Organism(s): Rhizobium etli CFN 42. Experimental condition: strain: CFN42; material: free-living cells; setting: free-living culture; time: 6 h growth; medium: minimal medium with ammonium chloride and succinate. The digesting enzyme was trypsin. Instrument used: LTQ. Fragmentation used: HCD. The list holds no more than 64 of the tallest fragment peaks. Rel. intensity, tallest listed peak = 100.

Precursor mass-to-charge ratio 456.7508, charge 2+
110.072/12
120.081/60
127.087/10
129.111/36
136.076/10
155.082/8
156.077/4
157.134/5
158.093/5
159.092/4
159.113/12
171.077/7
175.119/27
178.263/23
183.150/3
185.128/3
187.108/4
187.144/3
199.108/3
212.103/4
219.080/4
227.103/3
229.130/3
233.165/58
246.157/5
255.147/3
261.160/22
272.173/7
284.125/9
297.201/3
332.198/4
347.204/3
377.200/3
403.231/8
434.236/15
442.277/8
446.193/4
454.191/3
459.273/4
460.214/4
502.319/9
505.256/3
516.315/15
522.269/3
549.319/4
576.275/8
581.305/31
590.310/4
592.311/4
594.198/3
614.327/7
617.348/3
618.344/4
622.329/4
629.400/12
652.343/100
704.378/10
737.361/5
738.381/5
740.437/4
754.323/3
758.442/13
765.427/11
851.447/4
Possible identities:
1. FLAFSTAR, probability 99%
PTMs: none | Theoretical neutral mass: 911.4865 Da | Error: +0.6 ppm | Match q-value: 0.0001 | Organism: Rhizobium etli | Residues whose order the peaks leave open: none
Marked peaks: y1 = 175.119; y2 = 246.157; y3 = 347.204; y4 = 434.236; y5 = 581.305; y6 = 652.343; y7 = 765.427; b2 = 261.160; b3 = 332.198; b7 = 738.381; y1-NH3 = 158.093; y2-NH3 = 229.130; a2 = 233.165; internal-LA-CO = 157.134; internal-LA = 185.128; immonium F = 120.081